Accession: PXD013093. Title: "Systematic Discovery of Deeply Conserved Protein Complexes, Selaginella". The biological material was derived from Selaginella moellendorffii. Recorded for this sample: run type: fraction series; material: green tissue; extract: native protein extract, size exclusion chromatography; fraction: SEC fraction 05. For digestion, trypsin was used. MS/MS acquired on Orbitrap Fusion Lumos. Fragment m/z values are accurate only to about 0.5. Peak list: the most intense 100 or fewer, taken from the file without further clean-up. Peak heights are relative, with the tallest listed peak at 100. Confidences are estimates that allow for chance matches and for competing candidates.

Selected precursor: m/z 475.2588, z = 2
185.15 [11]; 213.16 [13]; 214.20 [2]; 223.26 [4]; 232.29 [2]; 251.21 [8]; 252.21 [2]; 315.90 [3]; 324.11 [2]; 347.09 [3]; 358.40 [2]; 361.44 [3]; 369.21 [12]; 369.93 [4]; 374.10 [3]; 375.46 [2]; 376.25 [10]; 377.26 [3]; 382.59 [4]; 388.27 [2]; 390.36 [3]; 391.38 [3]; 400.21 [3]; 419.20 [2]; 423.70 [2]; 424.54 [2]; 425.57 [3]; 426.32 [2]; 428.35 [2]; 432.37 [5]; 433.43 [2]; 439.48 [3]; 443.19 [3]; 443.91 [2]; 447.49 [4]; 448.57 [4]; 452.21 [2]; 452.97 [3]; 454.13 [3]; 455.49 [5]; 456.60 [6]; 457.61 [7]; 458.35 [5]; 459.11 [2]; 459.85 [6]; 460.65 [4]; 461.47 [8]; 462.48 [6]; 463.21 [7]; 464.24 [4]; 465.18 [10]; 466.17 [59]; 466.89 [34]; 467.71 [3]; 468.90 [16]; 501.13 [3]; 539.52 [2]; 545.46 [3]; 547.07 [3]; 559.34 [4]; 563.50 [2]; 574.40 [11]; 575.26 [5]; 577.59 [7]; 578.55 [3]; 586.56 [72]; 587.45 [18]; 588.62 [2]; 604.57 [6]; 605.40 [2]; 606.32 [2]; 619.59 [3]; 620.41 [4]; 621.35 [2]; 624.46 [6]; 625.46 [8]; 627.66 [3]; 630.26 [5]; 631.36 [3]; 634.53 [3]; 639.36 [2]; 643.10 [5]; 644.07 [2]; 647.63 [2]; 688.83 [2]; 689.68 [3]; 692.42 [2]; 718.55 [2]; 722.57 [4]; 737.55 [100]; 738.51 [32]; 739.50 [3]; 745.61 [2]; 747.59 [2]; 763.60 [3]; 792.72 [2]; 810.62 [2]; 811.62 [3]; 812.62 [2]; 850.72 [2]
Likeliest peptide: VIYVNEGR
Confidence in the match: 0.85
Lower-ranked matches: other, 0.15
PTMs: none
Molecular formula: C42H68N12O13
Calculated mass: 948.5029 Da
Mass error: +0.2 ppm
Explained intensity: 38%
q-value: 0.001
Peak identities: y2 232.29; y5 574.40; y6 737.55; y6++ 369.21; b2 213.16; b3 376.25; b6 718.55; a2 185.15; precursor-H2O++ 466.17; b3 isotope 377.26; y5 isotope 575.26; y6 isotope 738.51